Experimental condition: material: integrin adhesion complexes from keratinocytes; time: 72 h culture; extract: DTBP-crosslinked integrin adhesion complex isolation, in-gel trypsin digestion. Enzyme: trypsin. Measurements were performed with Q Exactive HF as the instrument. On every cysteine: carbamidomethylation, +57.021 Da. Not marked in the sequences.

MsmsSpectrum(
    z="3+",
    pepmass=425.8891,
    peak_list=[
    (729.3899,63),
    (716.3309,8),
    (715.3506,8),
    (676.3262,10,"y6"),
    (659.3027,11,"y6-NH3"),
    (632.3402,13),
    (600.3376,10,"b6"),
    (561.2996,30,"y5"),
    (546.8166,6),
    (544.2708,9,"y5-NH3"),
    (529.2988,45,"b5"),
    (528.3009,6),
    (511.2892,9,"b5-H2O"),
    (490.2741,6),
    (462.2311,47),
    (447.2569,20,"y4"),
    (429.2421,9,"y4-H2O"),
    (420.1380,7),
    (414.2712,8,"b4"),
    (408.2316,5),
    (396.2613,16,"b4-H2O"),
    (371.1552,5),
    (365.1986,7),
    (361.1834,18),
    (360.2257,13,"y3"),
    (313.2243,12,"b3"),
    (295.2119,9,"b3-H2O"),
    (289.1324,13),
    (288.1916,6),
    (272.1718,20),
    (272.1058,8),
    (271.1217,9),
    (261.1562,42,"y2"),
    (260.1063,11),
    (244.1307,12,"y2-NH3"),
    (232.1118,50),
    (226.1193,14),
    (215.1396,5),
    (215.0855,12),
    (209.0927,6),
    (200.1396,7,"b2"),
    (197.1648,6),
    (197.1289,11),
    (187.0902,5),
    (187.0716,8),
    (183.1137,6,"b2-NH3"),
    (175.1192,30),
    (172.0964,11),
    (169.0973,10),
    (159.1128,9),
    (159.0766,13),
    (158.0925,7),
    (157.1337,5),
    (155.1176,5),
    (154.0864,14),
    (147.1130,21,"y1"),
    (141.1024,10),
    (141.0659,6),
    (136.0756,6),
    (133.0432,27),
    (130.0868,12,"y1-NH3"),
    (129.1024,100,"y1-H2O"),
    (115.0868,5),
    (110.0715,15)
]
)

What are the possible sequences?
KALTDADNSVNK - 99%

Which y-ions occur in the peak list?
y1, y2, y3, y4, y5 and y6.

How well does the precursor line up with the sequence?
The theoretical m/z is 425.8895, which gives an error of -0.9 ppm.

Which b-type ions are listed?
b2, b3, b4, b5 and b6.

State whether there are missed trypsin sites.
It contains 1, located after K1.